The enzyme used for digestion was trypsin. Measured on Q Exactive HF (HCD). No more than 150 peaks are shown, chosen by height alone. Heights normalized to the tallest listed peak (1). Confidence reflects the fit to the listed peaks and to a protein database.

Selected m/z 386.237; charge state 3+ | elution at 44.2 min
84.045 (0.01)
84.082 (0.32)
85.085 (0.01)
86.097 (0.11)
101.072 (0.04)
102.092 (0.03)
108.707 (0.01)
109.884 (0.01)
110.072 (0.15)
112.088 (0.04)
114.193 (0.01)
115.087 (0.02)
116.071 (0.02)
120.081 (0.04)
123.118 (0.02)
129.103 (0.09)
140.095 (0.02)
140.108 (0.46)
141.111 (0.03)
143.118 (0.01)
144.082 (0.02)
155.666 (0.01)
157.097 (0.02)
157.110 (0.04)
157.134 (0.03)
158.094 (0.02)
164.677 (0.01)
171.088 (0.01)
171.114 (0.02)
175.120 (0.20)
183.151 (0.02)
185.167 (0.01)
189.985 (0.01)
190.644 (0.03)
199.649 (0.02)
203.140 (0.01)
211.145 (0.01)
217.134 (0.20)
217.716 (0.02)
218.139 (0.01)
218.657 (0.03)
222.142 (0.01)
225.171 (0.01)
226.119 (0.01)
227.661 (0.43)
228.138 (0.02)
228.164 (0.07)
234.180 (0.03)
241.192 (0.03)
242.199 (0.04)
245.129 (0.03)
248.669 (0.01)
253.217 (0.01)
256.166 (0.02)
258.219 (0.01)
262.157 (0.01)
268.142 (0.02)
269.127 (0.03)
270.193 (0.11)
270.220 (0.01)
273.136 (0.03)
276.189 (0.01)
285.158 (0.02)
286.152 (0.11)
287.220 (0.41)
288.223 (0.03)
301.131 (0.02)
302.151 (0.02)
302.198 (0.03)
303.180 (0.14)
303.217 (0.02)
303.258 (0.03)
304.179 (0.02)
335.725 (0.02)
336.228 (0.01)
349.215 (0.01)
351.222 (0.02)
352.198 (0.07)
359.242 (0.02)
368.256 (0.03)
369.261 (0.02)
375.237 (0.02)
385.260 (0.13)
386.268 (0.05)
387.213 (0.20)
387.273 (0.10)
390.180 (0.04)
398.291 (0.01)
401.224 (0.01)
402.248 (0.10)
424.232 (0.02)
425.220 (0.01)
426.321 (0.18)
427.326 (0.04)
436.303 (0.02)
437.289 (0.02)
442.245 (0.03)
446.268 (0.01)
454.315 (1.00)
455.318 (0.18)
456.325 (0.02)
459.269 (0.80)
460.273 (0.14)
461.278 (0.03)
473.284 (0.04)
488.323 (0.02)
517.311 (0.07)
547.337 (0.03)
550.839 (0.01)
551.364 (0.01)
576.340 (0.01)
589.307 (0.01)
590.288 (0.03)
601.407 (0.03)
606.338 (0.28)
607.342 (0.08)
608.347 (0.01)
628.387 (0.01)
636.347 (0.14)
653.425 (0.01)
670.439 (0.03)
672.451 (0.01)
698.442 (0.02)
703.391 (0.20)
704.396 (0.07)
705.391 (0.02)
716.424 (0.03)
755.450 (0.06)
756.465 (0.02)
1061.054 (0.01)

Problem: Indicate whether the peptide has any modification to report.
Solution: Yes; propionylation on K3.

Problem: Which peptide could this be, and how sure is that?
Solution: RLK[+56.0262]PFGVQR, probability 90%

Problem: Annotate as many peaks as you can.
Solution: 84.045 immonium Q-NH3; 86.097 immonium L/I; 101.072 immonium Q; 112.088 immonium R-NH3; 120.081 immonium F; 129.103 GV-CO internal; 157.097 GV internal; 157.110 y1-H2O; 158.094 y1-NH3; 175.120 y1; 217.134 PF-CO internal; 218.139 PF-CO internal isotope; 218.657 b3-H2O(2+); 227.661 b3(2+); 228.164 b3(2+) isotope; 242.199 a2; 245.129 PF internal; 270.193 b2; 276.189 b4(2+); 285.158 GVQ internal; 286.152 y2-NH3; 302.151 PFG internal; 303.180 y2; 352.198 y6(2+); 402.248 y3; 426.321 a3; 427.326 a3 isotope; 436.303 b3-H2O; 437.289 b3-NH3; 442.245 y4-NH3; 454.315 b3; 455.318 b3 isotope; 456.325 b3 2nd isotope; 459.269 y4; 460.273 y4 isotope; 461.278 y4 2nd isotope; 551.364 b4; 589.307 y5-NH3; 606.338 y5; 607.342 y5 isotope; 608.347 y5 2nd isotope; 670.439 a5; 698.442 b5; 703.391 y6; 704.396 y6 isotope